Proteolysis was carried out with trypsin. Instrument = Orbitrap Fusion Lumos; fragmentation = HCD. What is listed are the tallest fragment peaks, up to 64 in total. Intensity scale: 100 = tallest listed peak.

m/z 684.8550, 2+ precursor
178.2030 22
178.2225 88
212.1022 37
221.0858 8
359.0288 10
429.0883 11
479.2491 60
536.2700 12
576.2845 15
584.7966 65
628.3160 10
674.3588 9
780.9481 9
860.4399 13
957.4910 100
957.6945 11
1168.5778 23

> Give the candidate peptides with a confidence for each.
  LSPNPWQEK[GG]R: confident

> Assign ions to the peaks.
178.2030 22 unassigned
178.2225 88 unassigned
212.1022 37 PN internal
221.0858 8 unassigned
359.0288 10 unassigned
429.0883 11 unassigned
479.2491 60 y6++
536.2700 12 y7++
576.2845 15 y8-NH3++
584.7966 65 y8++
628.3160 10 y9++
674.3588 9 y4
780.9481 9 unassigned
860.4399 13 y5
957.4910 100 y6
957.6945 11 unassigned
1168.5778 23 y8

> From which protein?
E3 ubiquitin-protein ligase HERC2 (HERC2, O95714), residues 3461 to 3470.

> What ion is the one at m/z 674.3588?
m/z: 674.3588 | Ion: y4 | Description: the last 4 residues (QEKR), charge 1+

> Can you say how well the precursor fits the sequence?
The expected m/z is 684.8546, making the error +0.6 ppm.